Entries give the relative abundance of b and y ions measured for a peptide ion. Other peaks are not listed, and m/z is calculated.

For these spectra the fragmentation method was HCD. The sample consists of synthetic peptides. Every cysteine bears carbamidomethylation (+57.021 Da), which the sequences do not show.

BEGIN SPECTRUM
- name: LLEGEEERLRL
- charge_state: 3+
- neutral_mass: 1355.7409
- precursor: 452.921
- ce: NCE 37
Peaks
132.102 <0.17>(y1)  227.175 <0.08>(b2)  279.198 <0.08>(y4^2)  288.203 <0.06>(y2)
343.719 <0.11>(y5^2)  401.287 <0.05>(y3)  408.240 <0.05>(y6^2)  501.272 <0.34>(y8^2)
565.794 <1.00>(y9^2)  622.336 <0.36>(y10^2)  1001.537 <0.03>(y8)
END SPECTRUM

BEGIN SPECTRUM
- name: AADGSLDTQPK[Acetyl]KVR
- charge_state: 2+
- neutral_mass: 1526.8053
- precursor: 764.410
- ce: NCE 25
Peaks
175.119 <0.14>(y1)  274.187 <0.09>(y2)  402.162 <0.05>(b5)  402.282 <0.05>(y3)
449.777 <0.03>(y7^2)  507.291 <0.03>(y8^2)  515.246 <0.04>(b6)  563.833 <0.15>(y9^2)
607.349 <0.06>(y10^2)  630.273 <0.34>(b7)  635.859 <1.00>(y11^2)  669.441 <0.67>(y5)
693.373 <0.58>(y12^2)  728.891 <0.10>(y13^2)  731.321 <0.04>(b8)  797.499 <0.13>(y6)
859.379 <0.16>(b9)  898.547 <0.54>(y7)  1013.574 <0.43>(y8)  1126.658 <0.15>(y9)
1353.701 <0.12>(b13)
END SPECTRUM

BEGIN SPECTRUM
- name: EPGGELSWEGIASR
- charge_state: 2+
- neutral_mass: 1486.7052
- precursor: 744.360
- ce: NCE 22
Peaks
175.119 <0.05>(y1)  262.151 <0.20>(y2)  333.188 <0.60>(y3)  446.272 <0.05>(y4)
503.294 <0.45>(y5)  631.312 <0.05>(y12^2)  632.336 <0.40>(y6)  679.839 <0.10>(y13^2)
818.416 <0.50>(y7)  905.448 <1.00>(y8)  1018.532 <0.45>(y9)
END SPECTRUM

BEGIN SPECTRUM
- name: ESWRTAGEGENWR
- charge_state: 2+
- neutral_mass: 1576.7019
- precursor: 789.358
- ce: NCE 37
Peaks
175.119 <1.00>(y1)  475.241 <0.44>(y3)  559.262 <0.27>(b4)  661.305 <0.49>(y5)
681.321 <0.23>(y11^2)  724.837 <0.23>(y12^2)  847.369 <0.46>(y7)  917.411 <0.22>(b8)
918.406 <0.63>(y8)  974.433 <0.18>(b9)  1019.454 <0.74>(y9)  1103.475 <0.31>(b10)
1217.518 <0.41>(b11)
END SPECTRUM

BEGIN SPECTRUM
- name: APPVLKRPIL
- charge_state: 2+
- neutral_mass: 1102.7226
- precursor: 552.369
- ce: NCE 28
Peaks
169.097 <0.28>(b2)  266.150 <0.04>(b3)  342.239 <0.02>(y3)  365.218 <0.04>(b4)
468.324 <0.28>(y8^2)  478.302 <0.05>(b5)  486.821 <0.05>(b9^2)  498.340 <0.05>(y4)
516.850 <0.80>(y9^2)  626.435 <0.10>(y5)  739.519 <0.13>(y6)  762.498 <0.04>(b7)
838.587 <0.08>(y7)  935.640 <1.00>(y8)
END SPECTRUM

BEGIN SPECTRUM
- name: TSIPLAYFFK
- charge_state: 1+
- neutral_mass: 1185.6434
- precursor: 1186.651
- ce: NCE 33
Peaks
147.113 <0.12>(y1)  294.181 <0.39>(y2)  302.171 <0.06>(b3)  399.224 <0.16>(b4)
441.250 <0.56>(y3)  583.345 <0.10>(b6)  604.313 <0.61>(y4)  675.350 <0.48>(y5)
746.408 <0.07>(b7)  788.434 <0.07>(y6)  885.487 <1.00>(y7)  998.571 <0.10>(y8)
END SPECTRUM